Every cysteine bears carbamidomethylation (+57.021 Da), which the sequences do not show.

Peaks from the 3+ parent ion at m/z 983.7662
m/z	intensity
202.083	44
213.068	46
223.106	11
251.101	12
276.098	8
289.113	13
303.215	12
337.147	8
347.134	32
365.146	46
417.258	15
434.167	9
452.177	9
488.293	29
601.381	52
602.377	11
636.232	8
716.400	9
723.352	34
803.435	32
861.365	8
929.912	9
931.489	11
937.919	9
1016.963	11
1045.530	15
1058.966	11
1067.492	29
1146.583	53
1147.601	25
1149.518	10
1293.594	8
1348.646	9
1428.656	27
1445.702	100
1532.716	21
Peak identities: 303.215 -> y2, 417.258 -> y3, 488.293 -> y4, 601.381 -> y5, 716.400 -> y6, 803.435 -> y7, 931.489 -> y8, 1045.530 -> y9, 1146.583 -> y10, 1348.646 -> y12, 1445.702 -> y13, 723.352 -> y13++, 1532.716 -> y14, 937.919 -> y17++, 1016.963 -> y19++, 1067.492 -> y20++, 202.083 -> b2, 365.146 -> b3, 452.177 -> b4, 1428.656 -> y13-NH3, 1058.966 -> y20-NH3++, 347.134 -> b3-H2O, 434.167 -> b4-H2O, 636.232 -> b6-NH3, 337.147 -> a3, 223.106 -> internal SY-CO, 251.101 -> internal SY, 289.113 -> internal SNS
Proposed peptide: NSYSNSYTGTNNNSPSDTNQSDLANKR
Probability correct: 0.99
Other possibilities: none
Modifications: none | Elemental formula: C117H181N39O51 | Bond coverage: 18 of 26 | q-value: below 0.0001 | Taxon: Dreissena polymorpha | Measured neutral mass: 2948.277 Da | Order not fixed by the main ion series: N1-S2, N5-Y7, G9-T10, S16-D17, K26-R27

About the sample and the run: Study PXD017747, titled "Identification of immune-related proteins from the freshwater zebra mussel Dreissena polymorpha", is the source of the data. This sample is of Dreissena polymorpha origin. The sample was digested using trypsin. The peptides were measured on Q Exactive HF.